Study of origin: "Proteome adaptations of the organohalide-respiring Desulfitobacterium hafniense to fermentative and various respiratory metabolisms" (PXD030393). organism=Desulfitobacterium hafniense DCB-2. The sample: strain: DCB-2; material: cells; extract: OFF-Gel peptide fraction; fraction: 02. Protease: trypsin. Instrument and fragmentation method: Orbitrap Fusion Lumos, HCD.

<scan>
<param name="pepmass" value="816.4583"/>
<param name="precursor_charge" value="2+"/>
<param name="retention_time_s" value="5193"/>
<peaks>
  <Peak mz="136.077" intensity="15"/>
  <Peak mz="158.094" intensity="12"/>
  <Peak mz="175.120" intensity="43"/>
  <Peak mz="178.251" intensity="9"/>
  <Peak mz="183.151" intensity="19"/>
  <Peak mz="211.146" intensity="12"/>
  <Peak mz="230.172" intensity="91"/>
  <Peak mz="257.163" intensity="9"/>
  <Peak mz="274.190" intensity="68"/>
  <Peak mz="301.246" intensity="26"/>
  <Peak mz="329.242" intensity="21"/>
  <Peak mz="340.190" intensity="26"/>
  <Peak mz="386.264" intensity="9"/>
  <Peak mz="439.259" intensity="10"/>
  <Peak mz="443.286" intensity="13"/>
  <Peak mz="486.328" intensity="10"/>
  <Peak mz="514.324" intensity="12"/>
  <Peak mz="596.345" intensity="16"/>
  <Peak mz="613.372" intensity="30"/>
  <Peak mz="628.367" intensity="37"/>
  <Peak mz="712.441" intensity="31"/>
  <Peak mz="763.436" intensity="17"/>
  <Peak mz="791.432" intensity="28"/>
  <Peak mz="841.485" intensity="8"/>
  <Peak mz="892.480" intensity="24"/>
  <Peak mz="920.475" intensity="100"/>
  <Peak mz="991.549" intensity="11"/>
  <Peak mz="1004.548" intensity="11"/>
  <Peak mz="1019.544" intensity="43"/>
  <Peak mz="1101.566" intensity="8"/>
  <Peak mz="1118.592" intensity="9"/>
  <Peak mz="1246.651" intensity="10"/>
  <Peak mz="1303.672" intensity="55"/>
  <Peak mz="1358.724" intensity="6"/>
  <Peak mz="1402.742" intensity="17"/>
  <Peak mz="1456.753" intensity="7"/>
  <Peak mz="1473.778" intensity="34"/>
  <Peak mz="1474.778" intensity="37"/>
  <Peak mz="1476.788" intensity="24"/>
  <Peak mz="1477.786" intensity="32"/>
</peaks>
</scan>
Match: (+229.16)-VGGANYQ(+0.98)VPIEVR, probability 0.99
PTMs: a TMT 6/10/11-plex tag on the N-terminus and deamidation on Q7
Chemical formula: C70[13C]4H119N18[15N]O22
Calculated monoisotopic mass: 1630.8882 Da
Taxon: Desulfitobacterium hafniense
Measured neutral mass: 1630.902 Da
Residues whose order the peaks leave open: P9-E11
Interpreted peaks: 136.08 is Y immonium; 158.09 is y1-NH3; 175.12 is y1; 183.15 is int. PI-CO; 211.15 is int. PI; 230.17 is cleaved tag; 257.16 is y2-NH3; 274.19 is y2; 301.25 is a1; 329.24 is b1; 340.19 is int. PIE; 386.26 is b2; 439.26 is int. Q(+0.98)VPI; 443.29 is b3; 486.33 is a4; 514.32 is b4; 596.35 is y5-NH3; 613.37 is y5; 628.37 is b5; 712.44 is y6; 763.44 is a6; 791.43 is b6; 841.49 is y7; 892.48 is a7; 920.48 is b7; 991.55 is a8; 1004.55 is y8; 1019.54 is b8; 1101.57 is y9-NH3; 1118.59 is y9; 1246.65 is y11; 1303.67 is y12; 1358.72 is b11